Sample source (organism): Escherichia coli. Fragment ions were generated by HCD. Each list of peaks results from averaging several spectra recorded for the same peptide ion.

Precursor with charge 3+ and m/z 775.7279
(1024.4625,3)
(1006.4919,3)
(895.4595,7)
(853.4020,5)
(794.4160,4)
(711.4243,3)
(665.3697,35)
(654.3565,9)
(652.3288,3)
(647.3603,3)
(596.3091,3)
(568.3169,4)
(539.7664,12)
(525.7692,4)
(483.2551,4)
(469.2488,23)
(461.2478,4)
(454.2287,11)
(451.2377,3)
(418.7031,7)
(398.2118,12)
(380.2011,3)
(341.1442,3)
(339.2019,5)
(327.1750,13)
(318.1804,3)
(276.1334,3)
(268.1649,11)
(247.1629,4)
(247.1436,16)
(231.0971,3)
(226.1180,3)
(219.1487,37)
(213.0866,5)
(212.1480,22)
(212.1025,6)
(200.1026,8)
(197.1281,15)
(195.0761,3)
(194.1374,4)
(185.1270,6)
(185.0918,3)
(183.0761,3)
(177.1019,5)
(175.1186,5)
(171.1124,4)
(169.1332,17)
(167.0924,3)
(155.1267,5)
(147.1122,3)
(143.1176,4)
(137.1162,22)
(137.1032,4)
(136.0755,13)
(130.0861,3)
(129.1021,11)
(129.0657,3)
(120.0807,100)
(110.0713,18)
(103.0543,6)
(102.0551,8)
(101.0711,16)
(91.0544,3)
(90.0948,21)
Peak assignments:
mz,ion
101.07,imm(Q)
102.06,imm(E)
120.08,imm(F)
137.12,y1-H2O+
143.12,int VA-CO
155.13,y1+
169.13,int PV-CO
171.11,int VA
194.14,y2-H2O+
197.13,int PV
200.10,int AQ
212.15,y2+
213.09,int TE-H2O
219.15,a2+
231.10,int TE
247.14,b2+
268.16,int PVA
276.13,int FQ
318.18,b3+
327.18,y3+
339.20,int PVAA
380.20,y4-H2O+
398.21,y4+
451.24,y5-H2O+
454.23,int PVAAD
469.25,y5+
568.32,y6+
647.36,y7-H2O+
665.37,y7+
794.42,y8+
895.46,y9+
1006.49,y10-NH3+
Top hit: FVAQQK[+8.0142]VDSSGFQTEPVAADGK[+8.0142] - 0.99
Calculated monoisotopic mass: 2324.1619 Da
Source protein: Outer membrane protein assembly factor BamB (bamB, P77774)
Species: Escherichia coli